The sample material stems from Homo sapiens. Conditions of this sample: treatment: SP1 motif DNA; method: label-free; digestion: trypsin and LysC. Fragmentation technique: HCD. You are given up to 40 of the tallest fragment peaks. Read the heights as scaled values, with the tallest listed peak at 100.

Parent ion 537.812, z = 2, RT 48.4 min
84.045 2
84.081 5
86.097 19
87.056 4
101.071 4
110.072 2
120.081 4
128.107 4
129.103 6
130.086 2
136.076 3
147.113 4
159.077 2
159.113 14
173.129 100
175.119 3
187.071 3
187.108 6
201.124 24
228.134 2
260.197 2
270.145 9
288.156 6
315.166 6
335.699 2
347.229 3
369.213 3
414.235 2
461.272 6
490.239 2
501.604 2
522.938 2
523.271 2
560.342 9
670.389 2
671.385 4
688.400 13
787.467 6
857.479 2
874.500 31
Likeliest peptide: SISVQVNSIK (secure, 99%)
Formula: C46H83N13O16
Matched intensity: 90%
Backbone bonds with an ion: 8 of 9
Species: Homo sapiens
Identified fragments: {"y1": 147.113, "y2": 260.197, "y3": 347.229, "y4": 461.272, "y5": 560.342, "y6": 688.400, "y7": 787.467, "y8": 874.500, "b2": 201.124, "b3": 288.156, "y1-18": 129.103, "y1-17": 130.086, "y6-18": 670.389, "y6-18^2": 335.699, "y8-17": 857.479, "b3-18": 270.145, "b4-18": 369.213, "a2": 173.129, "int(SV-28)": 159.113, "int(SV)": 187.108, "int(VQ)": 228.134, "int(SVQ)": 315.166, "int(SVQV)": 414.235, "immonium Q-17": 84.045, "immonium K-17": 84.081, "immonium L/I": 86.097, "immonium N": 87.056, "immonium Q": 101.071}